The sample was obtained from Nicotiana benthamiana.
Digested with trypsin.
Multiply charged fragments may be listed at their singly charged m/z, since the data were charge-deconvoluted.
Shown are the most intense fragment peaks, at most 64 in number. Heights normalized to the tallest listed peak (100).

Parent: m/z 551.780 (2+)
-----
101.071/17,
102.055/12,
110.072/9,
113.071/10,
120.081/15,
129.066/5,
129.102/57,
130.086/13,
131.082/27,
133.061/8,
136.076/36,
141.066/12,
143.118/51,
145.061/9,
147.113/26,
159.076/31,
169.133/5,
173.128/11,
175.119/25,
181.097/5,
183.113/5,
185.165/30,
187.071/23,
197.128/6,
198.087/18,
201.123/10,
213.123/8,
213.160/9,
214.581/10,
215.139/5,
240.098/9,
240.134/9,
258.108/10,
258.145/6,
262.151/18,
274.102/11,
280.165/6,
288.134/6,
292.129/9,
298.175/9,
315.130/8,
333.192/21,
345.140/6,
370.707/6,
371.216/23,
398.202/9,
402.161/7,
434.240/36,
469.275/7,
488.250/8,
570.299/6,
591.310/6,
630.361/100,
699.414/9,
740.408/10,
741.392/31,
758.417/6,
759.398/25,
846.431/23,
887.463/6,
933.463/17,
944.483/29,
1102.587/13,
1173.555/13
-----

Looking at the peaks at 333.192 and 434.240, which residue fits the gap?
The step is 101.048; threonine (T) has residue mass 101.048 and matches it.

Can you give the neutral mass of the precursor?
1101.545 Da, the result of (m/z minus 1.00728) times 2.

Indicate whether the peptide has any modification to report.
No modification to report.

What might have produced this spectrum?
* ASGEQPVTWK: very high, 99%

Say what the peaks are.
101.07 = imm Q, 102.06 = imm E, 129.10 = y1-H2O, 130.09 = y1-NH3, 131.08 = a2, 141.07 = b2-H2O, 147.11 = y1, 159.08 = b2, 198.09 = b3-H2O, 274.10 = internal-SGE, 280.17 = internal-PVT-H2O, 298.18 = internal-PVT, 315.13 = internal-GEQ, 333.19 = y2, 345.14 = b4, 370.71 = y6-H2O++, 402.16 = internal-SGEQ, 434.24 = y3, 630.36 = y5, 740.41 = y6-H2O, 741.39 = y6-NH3, 758.42 = y6, 887.46 = y7, 944.48 = y8

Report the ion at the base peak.
You are looking at y5 at m/z 630.361, which corresponds to the last 5 residues (PVTWK), charge 1+.

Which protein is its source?
glycerate dehydrogenase (LOC104231464, A0A1U7X7A4, Nicotiana sylvestris), residues 216 to 225 (other genes whose proteins hold it: 2).